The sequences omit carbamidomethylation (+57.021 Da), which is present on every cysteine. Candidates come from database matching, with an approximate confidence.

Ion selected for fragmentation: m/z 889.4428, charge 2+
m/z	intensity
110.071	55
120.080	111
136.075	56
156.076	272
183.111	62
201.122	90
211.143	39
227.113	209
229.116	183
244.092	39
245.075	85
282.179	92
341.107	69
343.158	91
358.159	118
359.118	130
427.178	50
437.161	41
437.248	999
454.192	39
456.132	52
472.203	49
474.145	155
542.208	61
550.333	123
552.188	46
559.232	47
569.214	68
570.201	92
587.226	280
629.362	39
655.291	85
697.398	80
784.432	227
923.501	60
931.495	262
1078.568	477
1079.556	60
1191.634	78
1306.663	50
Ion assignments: 156.076 = y1+ +H, 227.113 = y2+ +A, 437.248 = y4+ +PL, 550.333 = y5+ +L, 697.398 = y6+ +F, 784.432 = y7+ +S, 931.495 = y8+ +F, 1078.568 = y9+ +F, 1191.634 = y10+ +I, 1306.663 = y11+ +D, 229.116 = b2+ +LD, 358.159 = b3+ +E, 472.203 = b4+ +N, 587.226 = b5+ +D, 454.192 = b4-H2O+, 569.214 = b5-H2O+, 570.201 = b5-NH3+, 201.122 = a2+, 559.232 = a5+, 211.143 = internal LP, 244.092 = internal EN, 245.075 = internal DE, 282.179 = internal PLA, 341.107 = internal DEN-H2O, 343.158 = internal NDI, 359.118 = internal DEN, 474.145 = internal DEND, 110.071 = Imm-H, 120.080 = Imm-F
Sequences that fit: {"LDENDIFFSFLPLAH": 0.99}
Modified residues: none; Molecular formula: C85H120N18O24; Calculated mass: 1776.8723 Da; Mass error: -0.7 ppm; Precursor neutral mass: 1776.871 Da; Peptide ends: one end was not made by the enzyme; Order not fixed by the main ion series: L1-D2, P12-L13

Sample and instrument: In terms of species, the sample is from Marchantia polymorpha. Experimental condition: run type: fraction series; material: thallus with rhizoids; pooled conditions: Tak-1, Tak-2, Mpfer-1, Mpmri-1; extract: strong cation exchange fractionation; fraction: SCX fraction 7. The protease here was trypsin. Tandem mass spectra were obtained on Q Exactive Plus by means of HCD fragmentation.